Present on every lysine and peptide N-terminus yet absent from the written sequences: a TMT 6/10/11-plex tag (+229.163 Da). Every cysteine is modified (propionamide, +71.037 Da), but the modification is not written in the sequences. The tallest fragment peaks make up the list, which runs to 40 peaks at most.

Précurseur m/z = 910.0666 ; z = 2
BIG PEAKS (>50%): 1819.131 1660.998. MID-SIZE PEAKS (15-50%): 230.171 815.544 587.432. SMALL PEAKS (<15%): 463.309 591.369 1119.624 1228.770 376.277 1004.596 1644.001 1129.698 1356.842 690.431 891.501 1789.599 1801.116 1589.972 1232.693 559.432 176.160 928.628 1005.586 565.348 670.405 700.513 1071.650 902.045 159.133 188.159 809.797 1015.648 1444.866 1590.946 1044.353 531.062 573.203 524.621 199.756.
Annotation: 376.28 y1 +K, 463.31 y2 +S, 591.37 y3 +Q, 690.43 y4 +V, 891.50 y6 +SN, 1004.60 y7 +L, 1119.62 y8 +D, 1232.69 y9 +L, 587.43 b1 +K, 700.51 b2 +L, 815.54 b3 +D, 928.63 b4 +L, 1015.65 b5 +S, 1129.70 b6 +N, 565.35 b6²⁺, 1228.77 b7 +V, 1356.84 b8 +Q, 670.41 b8-NH3²⁺, 559.43 a1, 1819.13 p, 230.17 intact tag
Match: KLDLSNVQSK
How sure: 99%
PTMs: only the fixed ones
Calculated monoisotopic mass: 1818.1183 Da
Precursor mass error: +0.2 ppm
Residues whose order the peaks leave open: none

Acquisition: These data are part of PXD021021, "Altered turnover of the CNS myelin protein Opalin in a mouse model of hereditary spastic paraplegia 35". The sample under study is from Mus musculus. The sample: material: brain myelin; mixed conditions: wild type and FA2H knockout at 6, 13 and 17 months. Protease: trypsin. Acquisition was done on LTQ Orbitrap Velos. The software merged each recognised isotope cluster into one peak at charge 1.